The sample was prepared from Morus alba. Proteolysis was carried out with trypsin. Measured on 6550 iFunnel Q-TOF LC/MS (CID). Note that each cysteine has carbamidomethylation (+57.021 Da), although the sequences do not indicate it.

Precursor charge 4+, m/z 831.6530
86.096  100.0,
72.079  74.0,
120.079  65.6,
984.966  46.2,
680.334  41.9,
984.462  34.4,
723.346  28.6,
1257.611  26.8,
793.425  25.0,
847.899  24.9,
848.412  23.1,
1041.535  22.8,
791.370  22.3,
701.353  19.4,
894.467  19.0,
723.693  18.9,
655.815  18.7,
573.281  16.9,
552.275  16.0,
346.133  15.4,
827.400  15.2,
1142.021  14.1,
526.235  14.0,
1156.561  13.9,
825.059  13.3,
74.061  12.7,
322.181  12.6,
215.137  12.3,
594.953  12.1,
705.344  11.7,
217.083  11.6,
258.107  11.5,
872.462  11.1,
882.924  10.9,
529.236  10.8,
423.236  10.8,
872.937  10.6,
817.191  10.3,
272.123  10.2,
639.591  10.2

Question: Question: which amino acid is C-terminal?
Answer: Residue: arginine (R).

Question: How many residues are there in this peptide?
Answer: The peptide has 29 residues.

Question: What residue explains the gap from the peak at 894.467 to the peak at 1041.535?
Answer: A gap of 147.068 fits phenylalanine (F), residue mass 147.068.

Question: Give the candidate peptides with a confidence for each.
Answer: RQEDGPEHTIFVGDLSADVTDFTLQETFR
Probability correct: 99%
Not ruled out: none

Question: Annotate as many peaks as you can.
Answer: 322.181: y2, 423.236: y3, 552.275: y4, 680.334: y5, 793.425: y6, 894.467: y7, 1041.535: y8, 1156.561: y9, 1257.611: y10, 529.236: b4, 655.815: b11^2, 705.344: b12^2, 791.370: b14^2, 847.899: b15^2, 984.462: b18^2, 723.346: b20^3, 1142.021: b21^2, 573.281: b10-H2O^2, 882.924: b16-NH3^2, 827.400: precursor-NH3^4, 215.137: internal-TI, 217.083: internal-TD, 258.107: internal-QE, 272.123: internal-VGD, 72.079: imm(V), 74.061: imm(T), 86.096: imm(L/I), 120.079: imm(F), 984.966: b18^2 13C

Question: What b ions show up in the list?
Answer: b4, b11, b12, b14, b15, b18, b20 and b21.

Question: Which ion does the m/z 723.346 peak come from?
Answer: It is b20^3 at m/z 723.346: the first 20 residues (RQEDGPEHTIFVGDLSADVT), charge 3+.